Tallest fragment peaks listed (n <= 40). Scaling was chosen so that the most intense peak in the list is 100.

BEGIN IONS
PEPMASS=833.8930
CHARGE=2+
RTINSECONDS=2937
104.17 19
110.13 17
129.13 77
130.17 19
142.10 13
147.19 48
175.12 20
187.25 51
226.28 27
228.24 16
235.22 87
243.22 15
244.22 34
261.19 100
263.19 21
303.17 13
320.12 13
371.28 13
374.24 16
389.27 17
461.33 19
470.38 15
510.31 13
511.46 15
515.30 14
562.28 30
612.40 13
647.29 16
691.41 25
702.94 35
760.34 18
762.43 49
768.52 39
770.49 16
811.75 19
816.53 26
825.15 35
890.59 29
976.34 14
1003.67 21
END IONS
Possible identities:
  MMGNDDLKAETSINK, very high, 99%
Molecular formula: C67H115N19O26S2
Monoisotopic mass: 1665.7702 Da
Mass error: +0.7 ppm
Intensity explained: 69%
Backbone bonds with an ion: 12 of 14
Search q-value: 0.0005
Measured neutral mass: 1665.771 Da
Order taken from the database: N4-D6
Peaks accounted for:
mz,ion
147.19,y1 +K
261.19,y2 +N
374.24,y3 +I
461.33,y4 +S
562.28,y5 +T
691.41,y6 +E
762.43,y7 +A
890.59,y8 +K
1003.67,y9 +L
702.94,y13²⁺
768.52,y14²⁺ +M
263.19,b2 +MM
320.12,b3 +G
976.34,b9
129.13,y1-H2O
243.22,y2-H2O
244.22,y2-NH3
303.17,b3-NH3
760.34,b7-NH3
235.22,a2
647.29,b6-NH3 or b12²⁺
825.15,parent-H2O²⁺

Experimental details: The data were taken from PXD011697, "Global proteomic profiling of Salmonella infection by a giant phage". Sample conditions: organism: Salmonella enterica serovar Typhimurium; material: cells; medium: M9CA medium with glucose. The peptides come from proteins digested with trypsin. Acquisition was done on Orbitrap Fusion Lumos. Fragment masses are of low resolution, good to about 0.5 m/z.